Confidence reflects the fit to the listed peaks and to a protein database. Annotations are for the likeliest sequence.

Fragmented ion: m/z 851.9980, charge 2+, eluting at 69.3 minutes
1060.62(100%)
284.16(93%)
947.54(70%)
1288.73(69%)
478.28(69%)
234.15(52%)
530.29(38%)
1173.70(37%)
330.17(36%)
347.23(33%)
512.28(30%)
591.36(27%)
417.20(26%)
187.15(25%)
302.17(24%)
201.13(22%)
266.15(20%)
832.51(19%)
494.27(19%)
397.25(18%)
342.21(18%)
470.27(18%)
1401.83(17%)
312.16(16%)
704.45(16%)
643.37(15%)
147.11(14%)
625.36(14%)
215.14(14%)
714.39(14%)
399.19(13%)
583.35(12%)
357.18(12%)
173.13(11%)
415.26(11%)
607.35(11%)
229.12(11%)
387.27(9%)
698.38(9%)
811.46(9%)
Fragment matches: y1 147.11 | y2 234.15 | y3 347.23 | y4 478.28 | y5 591.36 | y6 704.45 | y7 832.51 | y8 947.54 | y9 1060.62 | y10 1173.70 | y11 1288.73 | y12 1401.83 | b2 201.13 | b3 302.17 | b4 415.26 | b5 530.29 | b6 643.37 | b3-H2O 284.16 | b4-H2O 397.25 | b5-H2O 512.28 | b6-H2O 625.36 | a2 173.13 | a4 387.27 | int TL-CO 187.15 | int TL 215.14 | int LD 229.12 | int TLD-H2O 312.16 | int TLD 330.17 | int LDI 342.21 | int LDQ 357.18 | int STLD 417.20 | int ILDQ 470.27
Candidate: LSTLDILDQLIMLSK, very high, 99%
Elemental formula: C76H135N17O24S
Calculated mass: 1701.9587 Da
Precursor error: +13.4 ppm
Cleavages seen: 13 of 14
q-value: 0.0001
Neutral mass: 1701.981 Da
Residues whose order the peaks leave open: L1-S2

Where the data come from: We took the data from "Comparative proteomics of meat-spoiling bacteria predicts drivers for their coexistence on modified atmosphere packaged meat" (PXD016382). Digestion was done with trypsin. The peptide ions were fragmented by HCD; the mass spectrometer was Q Exactive HF-X.